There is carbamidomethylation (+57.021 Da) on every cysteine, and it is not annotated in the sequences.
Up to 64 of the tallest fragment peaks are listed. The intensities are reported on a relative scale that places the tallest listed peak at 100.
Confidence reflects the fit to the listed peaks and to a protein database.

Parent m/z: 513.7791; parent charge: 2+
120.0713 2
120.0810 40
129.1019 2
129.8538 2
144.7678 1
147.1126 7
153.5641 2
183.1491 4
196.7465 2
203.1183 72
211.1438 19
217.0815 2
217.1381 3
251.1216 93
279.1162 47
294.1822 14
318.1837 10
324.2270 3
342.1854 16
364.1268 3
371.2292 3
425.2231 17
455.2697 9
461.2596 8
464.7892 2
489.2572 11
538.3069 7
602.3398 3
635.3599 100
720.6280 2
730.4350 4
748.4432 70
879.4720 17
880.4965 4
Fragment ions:
ion	m/z
y1 +K	147.1126
y2 +F	294.1822
y3 +M	425.2231
y4 +L	538.3069
y5 +P	635.3599
y5^2	318.1837
y6 +L	748.4432
b2 +FM	279.1162
b4 +LP	489.2572
b5 +L	602.3398
y1-H2O	129.1019
a2	251.1216
a4	461.2596
internal LP-CO	183.1491
internal LP	211.1438
internal LPL	324.2270
internal MLP	342.1854
internal MLPL	455.2697
imm(F)	120.0810
Putative peptide: FMLPLMFK
Estimated confidence: 0.99
Elemental formula: C51H79N9O9S2; Theoretical neutral mass: 1025.5442 Da; Bond coverage: 6 of 7; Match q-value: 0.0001; Protein: Gem-associated protein 5-like (LOC113507272, A0A7E5WYK4); Position in protein: 908-915; Organism: Trichoplusia ni

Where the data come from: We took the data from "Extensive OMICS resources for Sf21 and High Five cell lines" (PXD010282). Species in the dataset: Spodoptera frugiperda and Trichoplusia ni. Experimental condition: strain: High Five; material: cells; extract: tryptic peptides, high pH reversed-phase prefractionated; method: MaxQuant Andromeda peak list, HCD FTMS. The proteins had been digested by trypsin. Fragment peaks have been charge-reduced to 1+ wherever their charge could be determined.